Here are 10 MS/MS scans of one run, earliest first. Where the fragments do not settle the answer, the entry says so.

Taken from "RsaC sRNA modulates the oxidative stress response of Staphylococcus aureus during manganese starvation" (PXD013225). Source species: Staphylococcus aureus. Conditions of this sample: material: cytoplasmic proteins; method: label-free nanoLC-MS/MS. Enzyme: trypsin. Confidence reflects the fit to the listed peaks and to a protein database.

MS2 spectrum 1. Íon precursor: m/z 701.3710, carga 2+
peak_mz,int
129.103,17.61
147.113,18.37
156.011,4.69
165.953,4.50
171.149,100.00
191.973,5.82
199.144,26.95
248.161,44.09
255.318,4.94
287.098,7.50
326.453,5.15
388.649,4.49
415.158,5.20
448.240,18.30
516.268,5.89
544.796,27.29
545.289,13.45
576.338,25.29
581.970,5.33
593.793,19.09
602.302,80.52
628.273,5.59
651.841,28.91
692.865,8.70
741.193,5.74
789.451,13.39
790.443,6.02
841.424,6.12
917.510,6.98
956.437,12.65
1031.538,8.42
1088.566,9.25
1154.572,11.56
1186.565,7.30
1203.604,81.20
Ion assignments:
y1	147.113
y2	248.161
y4	448.240
y5	576.338
y7	789.451
y8	917.510
y9	1031.538
y9^2	516.268
y10	1088.566
y10^2	544.796
y11	1203.604
y11^2	602.302
y12^2	651.841
b2	199.144
b11	1154.572
y1-H2O	129.103
y11-NH3	1186.565
y11-NH3^2	593.793
a2	171.149
p-NH3^2	692.865
internal N[Deamidated]GN	287.098
internal N[Deamidated]GNQ	415.158
Proposed peptide: VVN[Deamidated]GNQNVKAETK (prob. 98%)
Explained intensity: 87%

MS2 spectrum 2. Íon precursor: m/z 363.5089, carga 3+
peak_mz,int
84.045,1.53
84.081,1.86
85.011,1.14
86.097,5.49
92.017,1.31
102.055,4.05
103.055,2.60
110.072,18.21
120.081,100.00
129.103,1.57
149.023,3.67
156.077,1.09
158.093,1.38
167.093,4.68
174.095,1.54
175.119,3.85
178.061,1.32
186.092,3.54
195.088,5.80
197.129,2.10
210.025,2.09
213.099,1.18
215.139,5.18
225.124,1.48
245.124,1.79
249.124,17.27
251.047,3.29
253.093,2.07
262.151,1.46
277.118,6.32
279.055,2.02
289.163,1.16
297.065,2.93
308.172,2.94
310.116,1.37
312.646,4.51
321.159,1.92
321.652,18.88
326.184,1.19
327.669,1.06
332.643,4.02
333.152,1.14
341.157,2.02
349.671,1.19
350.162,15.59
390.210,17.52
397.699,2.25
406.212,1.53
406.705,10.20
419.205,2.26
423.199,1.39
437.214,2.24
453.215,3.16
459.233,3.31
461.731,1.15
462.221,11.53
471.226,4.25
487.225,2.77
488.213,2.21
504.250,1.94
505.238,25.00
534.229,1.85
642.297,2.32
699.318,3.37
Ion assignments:
y1	175.119
y2	262.151
y5	505.238
y6	642.297
y6^2	321.652
y8^2	406.705
y9^2	471.226
b2	277.118
b6	699.318
b6^2	350.162
y1-NH3	158.093
y2-NH3	245.124
y5-H2O	487.225
y5-NH3	488.213
y6-H2O^2	312.646
y8-H2O^2	397.699
y9-H2O^2	462.221
b6-H2O^2	341.157
a2	249.124
internal GH-CO	167.093
internal GH	195.088
internal HN[Deamidated]	253.093
internal LGH	308.172
internal GHN[Deamidated]	310.116
internal LGHN[Deamidated]	423.199
internal ELGH	437.214
imm. E-H2O	84.045
imm. L/I	86.097
imm. E	102.055
imm. H	110.072
imm. F	120.081
Proposed peptide: FELGHN[Deamidated]GASR (prob. 99%)
Explained intensity: 77%

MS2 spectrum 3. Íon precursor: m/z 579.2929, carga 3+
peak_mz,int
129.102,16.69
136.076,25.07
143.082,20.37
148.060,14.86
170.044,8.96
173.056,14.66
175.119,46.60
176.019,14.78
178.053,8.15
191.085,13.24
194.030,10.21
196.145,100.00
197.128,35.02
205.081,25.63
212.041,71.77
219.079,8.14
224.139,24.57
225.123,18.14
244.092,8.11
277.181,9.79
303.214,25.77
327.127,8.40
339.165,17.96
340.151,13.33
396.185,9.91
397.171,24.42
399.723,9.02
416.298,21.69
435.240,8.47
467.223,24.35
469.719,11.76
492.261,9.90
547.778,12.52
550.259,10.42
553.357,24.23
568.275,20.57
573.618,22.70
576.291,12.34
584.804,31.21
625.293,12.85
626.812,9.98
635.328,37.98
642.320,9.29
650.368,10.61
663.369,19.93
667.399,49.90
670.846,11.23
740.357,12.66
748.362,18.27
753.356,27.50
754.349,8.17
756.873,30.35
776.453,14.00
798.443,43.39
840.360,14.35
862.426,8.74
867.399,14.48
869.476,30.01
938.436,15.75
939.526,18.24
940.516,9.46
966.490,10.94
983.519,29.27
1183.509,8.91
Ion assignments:
y1	175.119
y2	303.214
y3	416.298
y4	553.357
y4^2	277.181
y5	667.399
y6	798.443
y6^2	399.723
y7	869.476
y7^2	435.240
y8	983.519
y8^2	492.261
y10^2	584.804
y11^2	635.328
y12^2	670.846
b3	339.165
b4	396.185
b5	467.223
b6	568.275
b7	625.293
b8	753.356
b9	867.399
b10	938.436
b12	1183.509
y5-NH3	650.368
y8-NH3	966.490
y9-NH3^2	547.778
y10-NH3^2	576.291
y11-NH3^2	626.812
b2-H2O	224.139
b2-NH3	225.123
b6-H2O	550.259
p-NH3^3	573.618
internal D[Dehydrated]GAT	327.127
Proposed peptide: QID[Dehydrated]GATGQNAMNHIKR (prob. 75%)

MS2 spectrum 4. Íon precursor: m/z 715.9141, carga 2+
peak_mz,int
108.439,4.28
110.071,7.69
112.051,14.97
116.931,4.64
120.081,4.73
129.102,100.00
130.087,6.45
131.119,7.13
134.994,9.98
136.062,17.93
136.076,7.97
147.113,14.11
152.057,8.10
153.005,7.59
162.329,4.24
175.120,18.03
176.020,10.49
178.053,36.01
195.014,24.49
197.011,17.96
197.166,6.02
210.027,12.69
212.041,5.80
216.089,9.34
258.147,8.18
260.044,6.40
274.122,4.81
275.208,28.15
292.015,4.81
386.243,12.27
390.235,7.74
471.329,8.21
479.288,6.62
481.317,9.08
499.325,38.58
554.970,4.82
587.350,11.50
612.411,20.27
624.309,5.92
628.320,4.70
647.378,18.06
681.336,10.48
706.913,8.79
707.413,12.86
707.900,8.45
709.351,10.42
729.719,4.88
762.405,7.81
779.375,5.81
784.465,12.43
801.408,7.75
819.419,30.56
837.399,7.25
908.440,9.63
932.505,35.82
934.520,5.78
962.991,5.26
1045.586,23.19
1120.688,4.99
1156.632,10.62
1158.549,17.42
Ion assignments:
y1	147.113
y2	275.208
y3	390.235
y6	647.378
y7	762.405
y8	819.419
y9	932.505
y10	1045.586
y11^2	587.350
b3	258.147
b4	386.243
b5	499.325
b6	612.411
b8	784.465
b12	1156.632
y1-H2O	129.102
y1-NH3	130.087
y8-H2O	801.408
b5-H2O	481.317
a5	471.329
p-H2O^2	706.913
p-NH3^2	707.413
Proposed peptide: SGIKILGN[Deamidated]GSLDKK (prob. 99%)
Explained intensity: 54%

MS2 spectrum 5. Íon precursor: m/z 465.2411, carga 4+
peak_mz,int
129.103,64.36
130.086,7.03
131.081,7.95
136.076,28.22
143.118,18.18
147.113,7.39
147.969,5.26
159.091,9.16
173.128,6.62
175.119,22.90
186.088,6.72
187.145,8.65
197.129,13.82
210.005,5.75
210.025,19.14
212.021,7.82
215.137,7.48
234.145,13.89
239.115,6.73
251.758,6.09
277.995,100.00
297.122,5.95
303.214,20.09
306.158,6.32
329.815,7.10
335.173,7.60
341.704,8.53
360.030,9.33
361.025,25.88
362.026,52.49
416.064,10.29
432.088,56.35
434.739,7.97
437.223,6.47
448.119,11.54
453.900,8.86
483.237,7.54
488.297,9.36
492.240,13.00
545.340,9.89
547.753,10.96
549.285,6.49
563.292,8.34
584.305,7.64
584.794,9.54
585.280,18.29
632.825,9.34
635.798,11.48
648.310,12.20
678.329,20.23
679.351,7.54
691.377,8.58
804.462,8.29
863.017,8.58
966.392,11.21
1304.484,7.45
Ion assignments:
y1	175.119
y5	545.340
y6^2	341.704
y8^2	434.739
y11^2	585.280
y12^2	635.798
Proposed peptide: MTKLLTGEDGEHAVLSR picked at isotope +1 (prob. 85%)
Explained intensity: 10%

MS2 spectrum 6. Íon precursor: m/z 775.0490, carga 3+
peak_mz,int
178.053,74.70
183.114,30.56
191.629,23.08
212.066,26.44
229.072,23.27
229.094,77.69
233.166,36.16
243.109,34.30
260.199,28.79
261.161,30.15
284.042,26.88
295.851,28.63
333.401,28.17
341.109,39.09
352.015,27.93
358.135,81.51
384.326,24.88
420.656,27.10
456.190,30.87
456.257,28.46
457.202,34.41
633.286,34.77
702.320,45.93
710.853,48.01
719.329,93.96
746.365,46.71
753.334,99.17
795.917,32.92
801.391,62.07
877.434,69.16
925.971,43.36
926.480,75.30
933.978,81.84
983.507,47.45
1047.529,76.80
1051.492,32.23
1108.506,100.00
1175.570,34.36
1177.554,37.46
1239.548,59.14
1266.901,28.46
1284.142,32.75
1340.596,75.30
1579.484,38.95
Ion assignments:
y2	260.199
y11	1177.554
y13^2	710.853
y16^2	877.434
y17^2	933.978
y18^2	983.507
b2	229.094
b3	358.135
b4	457.202
y13-NH3^2	702.320
b2-NH3	212.066
b3-NH3	341.109
Proposed peptide: NNEVLYGIN[Deamidated]KEGEQC[Carbamidomethyl]GVASLK (prob. 85%)
Explained intensity: 30%

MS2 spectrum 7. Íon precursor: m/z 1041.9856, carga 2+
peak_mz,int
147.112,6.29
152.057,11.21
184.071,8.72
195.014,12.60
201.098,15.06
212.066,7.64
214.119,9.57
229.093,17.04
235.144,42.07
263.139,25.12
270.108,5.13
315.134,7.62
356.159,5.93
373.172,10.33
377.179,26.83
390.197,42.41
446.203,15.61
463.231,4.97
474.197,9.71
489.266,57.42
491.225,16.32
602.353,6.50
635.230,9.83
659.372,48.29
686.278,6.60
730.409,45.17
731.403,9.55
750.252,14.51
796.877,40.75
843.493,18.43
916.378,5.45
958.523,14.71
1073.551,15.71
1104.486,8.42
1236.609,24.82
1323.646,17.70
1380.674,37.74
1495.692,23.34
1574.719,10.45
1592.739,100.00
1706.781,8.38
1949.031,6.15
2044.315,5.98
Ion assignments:
y1	147.112
y3	390.197
y4	489.266
y5	602.353
y6	659.372
y7	730.409
y8	843.493
y9	958.523
y10	1073.551
y11	1236.609
y12	1323.646
y13	1380.674
y14	1495.692
y15	1592.739
y15^2	796.877
y16	1706.781
b2	263.139
b3	377.179
b4	491.225
y3-NH3	373.172
y15-H2O	1574.719
b4-NH3	474.197
b6-NH3	686.278
a2	235.144
a4	463.231
internal NN-CO	201.098
internal VN	214.119
internal NN	229.093
internal PN[Deamidated]G	270.108
internal PN[Deamidated]GSYD	635.230
Proposed peptide: YVNNPN[Deamidated]GSYDDIAGIVNEK (prob. 99%)
Explained intensity: 86%

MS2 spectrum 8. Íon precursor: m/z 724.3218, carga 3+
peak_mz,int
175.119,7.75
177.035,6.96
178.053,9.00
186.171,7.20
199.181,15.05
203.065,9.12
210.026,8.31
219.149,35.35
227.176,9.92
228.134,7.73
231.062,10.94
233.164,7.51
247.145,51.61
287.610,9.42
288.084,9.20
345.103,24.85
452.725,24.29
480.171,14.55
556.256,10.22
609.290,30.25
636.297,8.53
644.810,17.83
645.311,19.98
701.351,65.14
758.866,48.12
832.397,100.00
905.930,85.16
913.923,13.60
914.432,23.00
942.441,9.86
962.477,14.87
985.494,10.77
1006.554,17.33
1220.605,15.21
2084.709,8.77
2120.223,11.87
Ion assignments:
y1	175.119
y7^2	452.725
y10^2	609.290
y11^2	644.810
y12^2	701.351
y13^2	758.866
y14^2	832.397
y15^2	913.923
y16^2	942.441
b2	231.062
b3	288.084
b4	345.103
y11-NH3^2	636.297
a2	203.065
y11^2 13C	645.311
y15^2 13C	914.432
Proposed peptide: DDGGYFDLAPTDLGENC[Carbamidomethyl]RR (prob. 99%)
Explained intensity: 54%

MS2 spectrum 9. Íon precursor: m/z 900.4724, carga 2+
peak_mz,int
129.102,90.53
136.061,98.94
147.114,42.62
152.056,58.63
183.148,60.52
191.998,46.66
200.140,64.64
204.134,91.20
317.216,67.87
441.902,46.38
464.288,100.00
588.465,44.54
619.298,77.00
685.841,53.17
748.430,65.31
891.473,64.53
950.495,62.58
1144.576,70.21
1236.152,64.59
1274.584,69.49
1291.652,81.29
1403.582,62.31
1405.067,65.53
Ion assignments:
y1	147.114
y2	204.134
y3	317.216
y4	464.288
y7	748.430
y9	950.495
y11	1144.576
y12	1291.652
b12^2	619.298
y1-H2O	129.102
p-H2O^2	891.473
Proposed peptide: LGPLQFGHSN[Deamidated]GQVFLGK (prob. 98%)
Explained intensity: 53%

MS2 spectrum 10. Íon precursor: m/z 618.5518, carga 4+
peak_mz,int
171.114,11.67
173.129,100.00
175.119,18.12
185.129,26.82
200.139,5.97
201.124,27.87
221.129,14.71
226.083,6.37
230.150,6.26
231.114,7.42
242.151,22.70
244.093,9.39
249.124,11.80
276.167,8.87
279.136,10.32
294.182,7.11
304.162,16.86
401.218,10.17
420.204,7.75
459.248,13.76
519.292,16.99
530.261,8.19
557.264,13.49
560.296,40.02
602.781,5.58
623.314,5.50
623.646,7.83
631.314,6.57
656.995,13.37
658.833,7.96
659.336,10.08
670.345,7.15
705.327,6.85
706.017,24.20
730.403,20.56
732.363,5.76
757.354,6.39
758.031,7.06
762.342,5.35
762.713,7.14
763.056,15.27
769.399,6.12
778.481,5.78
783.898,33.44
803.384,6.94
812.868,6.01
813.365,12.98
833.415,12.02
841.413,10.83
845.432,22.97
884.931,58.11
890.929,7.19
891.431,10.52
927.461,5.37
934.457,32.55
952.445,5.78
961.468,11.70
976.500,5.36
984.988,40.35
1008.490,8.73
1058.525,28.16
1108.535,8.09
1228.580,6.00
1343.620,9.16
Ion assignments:
y1	175.119
y3	459.248
y4	560.296
y6	730.403
y7	845.432
y8	1008.490
y10	1228.580
y11	1343.620
y15^2	890.929
y19^3	757.354
b2	201.124
a2	173.129
y15^2 13C	891.431
Proposed peptide: TVENFVTHAKN[Deamidated]GYYDGITFHR picked at isotope +1 (prob. 90%)
Explained intensity: 31%